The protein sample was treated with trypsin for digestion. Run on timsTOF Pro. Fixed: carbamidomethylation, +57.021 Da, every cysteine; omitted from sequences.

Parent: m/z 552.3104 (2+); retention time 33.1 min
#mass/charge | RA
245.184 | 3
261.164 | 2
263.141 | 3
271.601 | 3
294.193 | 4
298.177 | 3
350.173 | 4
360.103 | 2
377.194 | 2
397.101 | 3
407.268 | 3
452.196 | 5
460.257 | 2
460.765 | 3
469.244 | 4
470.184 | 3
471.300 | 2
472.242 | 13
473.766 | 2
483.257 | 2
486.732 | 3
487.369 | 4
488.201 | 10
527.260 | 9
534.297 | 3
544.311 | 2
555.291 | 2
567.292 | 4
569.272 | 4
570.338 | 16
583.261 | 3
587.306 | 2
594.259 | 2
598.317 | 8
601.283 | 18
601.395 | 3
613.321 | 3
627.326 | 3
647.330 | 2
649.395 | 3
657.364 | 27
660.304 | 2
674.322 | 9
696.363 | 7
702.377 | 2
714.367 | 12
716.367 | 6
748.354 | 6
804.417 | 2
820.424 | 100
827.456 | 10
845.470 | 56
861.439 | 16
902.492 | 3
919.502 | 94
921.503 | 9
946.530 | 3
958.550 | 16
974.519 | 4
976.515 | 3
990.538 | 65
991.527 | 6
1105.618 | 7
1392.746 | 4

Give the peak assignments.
{"407.27": "y3", "570.34": "y4", "657.36": "y5", "820.42": "y6", "919.50": "y7", "460.26": "y7++", "990.54": "y8", "534.30": "b5", "261.16": "LF internal", "263.14": "VY internal", "350.17": "VYS internal"}

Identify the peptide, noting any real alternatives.
1) IAVYSYLFK (prob. 0.99)

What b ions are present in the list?
b5.